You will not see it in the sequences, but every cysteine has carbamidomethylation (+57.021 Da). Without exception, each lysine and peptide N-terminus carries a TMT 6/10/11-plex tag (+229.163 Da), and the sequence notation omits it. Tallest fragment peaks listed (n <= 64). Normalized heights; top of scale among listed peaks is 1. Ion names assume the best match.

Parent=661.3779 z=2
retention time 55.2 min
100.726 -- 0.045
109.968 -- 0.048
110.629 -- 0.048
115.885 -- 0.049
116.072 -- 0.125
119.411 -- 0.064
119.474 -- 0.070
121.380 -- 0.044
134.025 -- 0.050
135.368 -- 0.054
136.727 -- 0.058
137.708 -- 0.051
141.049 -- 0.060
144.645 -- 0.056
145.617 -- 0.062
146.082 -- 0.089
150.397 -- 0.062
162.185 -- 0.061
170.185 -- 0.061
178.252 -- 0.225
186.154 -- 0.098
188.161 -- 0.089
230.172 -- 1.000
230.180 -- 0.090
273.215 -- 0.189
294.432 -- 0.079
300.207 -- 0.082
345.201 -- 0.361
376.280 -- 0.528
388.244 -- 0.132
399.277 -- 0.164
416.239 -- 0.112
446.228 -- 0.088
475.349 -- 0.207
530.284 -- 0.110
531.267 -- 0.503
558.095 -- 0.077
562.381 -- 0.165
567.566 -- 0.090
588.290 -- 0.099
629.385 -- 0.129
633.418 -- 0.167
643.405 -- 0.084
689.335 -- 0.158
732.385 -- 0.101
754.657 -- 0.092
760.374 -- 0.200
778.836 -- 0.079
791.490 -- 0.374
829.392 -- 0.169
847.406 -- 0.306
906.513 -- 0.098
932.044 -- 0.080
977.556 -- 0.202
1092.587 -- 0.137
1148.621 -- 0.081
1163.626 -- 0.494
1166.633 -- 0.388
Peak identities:
m/z 376.280: y_1 +K
m/z 475.349: y_2 +V
m/z 562.381: y_3 +S
m/z 633.418: y_4 +A
m/z 791.490: y_6 +GT
m/z 906.513: y_7 +D
m/z 977.556: y_8 +A
m/z 345.201: b_1 +N(deam)
m/z 416.239: b_2 +A
m/z 531.267: b_3 +D
m/z 588.290: b_4 +G
m/z 689.335: b_5 +T
m/z 760.374: b_6 +A
m/z 847.406: b_7 +S
m/z 829.392: b_7-H2O
m/z 388.244: a_2
m/z 732.385: a_6
m/z 230.172: tag ion
Best candidate: N(deam)ADGTASVK - 0.99
Modifications: deamidation on N1
Molecular formula: C50[13C]8H98N12[15N]2O20
Monoisotopic mass: 1320.7291 Da
Precursor mass error: +9.2 ppm
Share of listed intensity explained: 54%
Source protein: Putative cell wall binding repeat 2-containing protein (Dhaf_4483, B8FWI6)
Protein positions: 680-688
Taxon: Desulfitobacterium hafniense
Neutral mass: 1320.741 Da

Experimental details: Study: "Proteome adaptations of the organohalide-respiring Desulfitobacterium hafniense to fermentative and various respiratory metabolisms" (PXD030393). Origin (species): Desulfitobacterium hafniense DCB-2. Sample conditions: strain: DCB-2; material: cells; extract: OFF-Gel peptide fraction; fraction: 06. Proteolysis: trypsin. The mass spectrometer used was Orbitrap Fusion Lumos, with HCD as the fragmentation method.